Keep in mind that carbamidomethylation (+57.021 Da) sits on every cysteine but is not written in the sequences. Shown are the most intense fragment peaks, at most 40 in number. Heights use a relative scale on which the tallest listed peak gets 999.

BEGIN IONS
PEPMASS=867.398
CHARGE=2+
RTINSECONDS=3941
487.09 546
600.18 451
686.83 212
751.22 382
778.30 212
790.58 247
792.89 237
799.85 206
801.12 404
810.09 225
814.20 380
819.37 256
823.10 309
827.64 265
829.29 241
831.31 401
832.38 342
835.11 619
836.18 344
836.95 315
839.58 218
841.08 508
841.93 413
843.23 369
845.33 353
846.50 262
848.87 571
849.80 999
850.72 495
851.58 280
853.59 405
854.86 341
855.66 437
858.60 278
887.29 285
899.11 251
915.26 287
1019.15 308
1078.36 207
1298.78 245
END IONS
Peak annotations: {"487.09": "y4", "600.18": "y5 +I", "814.20": "y7 +DV", "915.26": "y8 +T", "1078.36": "y9 +Y", "686.83": "y11^2+ +M(ox)M(ox)", "751.22": "y12^2+ +E", "819.37": "b6", "801.12": "b6-H2O"}
Peptide call: TMEM(ox)M(ox)YTDVIQALR, very high, 98%
Formula: C72H120N18O25S3 | Monoisotopic mass: 1732.7834 Da | Share of listed intensity explained: 22% | Bond coverage: 7 of 13 | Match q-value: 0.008 | Precursor neutral mass: 1732.781 Da | Order taken from the database: T1-M2, D8-V9, Q11-R14

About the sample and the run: Proteolytic enzyme: trypsin. The spectra were recorded with CID fragmentation. The fragment scans are low resolution (about ±0.5 m/z).